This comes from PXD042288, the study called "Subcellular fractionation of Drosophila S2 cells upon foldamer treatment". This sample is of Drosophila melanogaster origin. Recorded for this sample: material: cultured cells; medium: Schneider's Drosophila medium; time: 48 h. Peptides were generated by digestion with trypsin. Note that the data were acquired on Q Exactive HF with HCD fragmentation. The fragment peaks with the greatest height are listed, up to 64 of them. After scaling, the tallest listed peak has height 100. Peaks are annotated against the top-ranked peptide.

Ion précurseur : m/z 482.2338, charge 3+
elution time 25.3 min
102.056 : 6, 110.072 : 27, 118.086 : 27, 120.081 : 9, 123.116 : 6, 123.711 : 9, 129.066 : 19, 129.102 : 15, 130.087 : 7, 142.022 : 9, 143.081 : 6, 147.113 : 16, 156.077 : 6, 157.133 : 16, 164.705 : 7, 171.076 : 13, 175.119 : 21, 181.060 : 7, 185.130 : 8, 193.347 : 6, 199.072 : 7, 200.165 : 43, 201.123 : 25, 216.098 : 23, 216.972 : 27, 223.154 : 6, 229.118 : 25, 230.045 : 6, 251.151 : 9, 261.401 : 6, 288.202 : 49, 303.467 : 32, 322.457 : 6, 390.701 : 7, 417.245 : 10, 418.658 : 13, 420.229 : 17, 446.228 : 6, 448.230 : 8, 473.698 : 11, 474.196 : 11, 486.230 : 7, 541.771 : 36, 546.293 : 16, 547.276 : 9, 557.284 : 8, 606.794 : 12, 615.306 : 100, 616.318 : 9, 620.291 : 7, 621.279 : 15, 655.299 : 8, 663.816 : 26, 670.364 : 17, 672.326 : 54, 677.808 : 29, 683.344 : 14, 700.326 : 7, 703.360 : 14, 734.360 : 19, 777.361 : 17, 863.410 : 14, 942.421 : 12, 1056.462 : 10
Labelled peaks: 175.119 y1, 288.202 y2, 417.245 y3, 546.293 y4, 683.344 y5, 420.229 y6 2+, 541.771 y8 2+, 615.306 y9 2+, 672.326 y10 2+, 216.098 b2, 606.794 y9-NH3 2+, 663.816 y10-NH3 2+, 199.072 b2-NH3, 102.056 immonium E, 110.072 immonium H, 120.081 immonium F
Possible sequences:
#1 TNFNERHEEIR (confidence 99%)
Elemental formula: C60H93N21O21
Calculated mass: 1443.6855 Da
Matched intensity: 41%
Cleavages seen: 9 of 10
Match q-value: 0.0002
Order not fixed by the main ion series: N4-E5